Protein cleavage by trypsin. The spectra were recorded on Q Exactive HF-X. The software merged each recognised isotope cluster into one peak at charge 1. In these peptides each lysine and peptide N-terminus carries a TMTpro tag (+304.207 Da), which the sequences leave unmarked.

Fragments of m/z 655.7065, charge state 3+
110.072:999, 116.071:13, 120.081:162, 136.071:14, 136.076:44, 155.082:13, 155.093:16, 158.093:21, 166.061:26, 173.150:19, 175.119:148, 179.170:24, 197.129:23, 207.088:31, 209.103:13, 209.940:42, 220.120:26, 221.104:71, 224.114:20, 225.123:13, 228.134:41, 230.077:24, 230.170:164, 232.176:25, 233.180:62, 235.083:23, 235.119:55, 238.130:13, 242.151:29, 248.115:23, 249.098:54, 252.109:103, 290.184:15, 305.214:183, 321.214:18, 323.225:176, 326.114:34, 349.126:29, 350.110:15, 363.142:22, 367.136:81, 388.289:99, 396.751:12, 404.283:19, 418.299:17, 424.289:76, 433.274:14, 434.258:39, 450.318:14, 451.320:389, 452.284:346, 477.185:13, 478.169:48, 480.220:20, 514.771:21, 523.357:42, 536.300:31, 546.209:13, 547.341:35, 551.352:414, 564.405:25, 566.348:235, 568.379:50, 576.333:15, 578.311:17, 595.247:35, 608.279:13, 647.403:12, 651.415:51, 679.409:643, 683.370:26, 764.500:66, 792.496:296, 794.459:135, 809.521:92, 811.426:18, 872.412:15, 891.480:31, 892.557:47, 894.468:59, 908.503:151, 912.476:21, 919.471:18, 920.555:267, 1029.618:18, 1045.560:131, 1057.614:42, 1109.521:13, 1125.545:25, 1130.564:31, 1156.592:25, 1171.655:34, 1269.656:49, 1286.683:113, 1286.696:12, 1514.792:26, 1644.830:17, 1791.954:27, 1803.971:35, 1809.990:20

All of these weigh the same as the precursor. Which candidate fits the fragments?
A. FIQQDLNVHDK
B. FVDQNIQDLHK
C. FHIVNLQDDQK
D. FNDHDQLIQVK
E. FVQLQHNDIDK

Option E.

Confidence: 0.99
Peaks accounted for:
ion	m/z
Imm-H	110.072
b3	679.409
b2	551.352
y1	451.320
b1	452.284
b4	792.496
b5	920.555
y2	566.348
tag ion	305.214
Imm-F	120.081
y5	908.503
y4	794.459
y6	1045.560
b8	1286.683
HN internal	252.109
HND internal	367.136
a1	424.289
a4	764.500
a3	651.415
b8-NH3	1269.656
a5	892.557
a2	523.357
b6	1057.614
VQ internal	228.134
b7	1171.655
y5-NH3	891.480
QL internal	242.151
b10	1514.792
y7-NH3	1156.592
ND internal	230.077
y6-NH3++	514.771
HNDI internal	480.220
HN-CO internal	224.114
a6	1029.618
y7-H2O++	578.311
y8	1286.696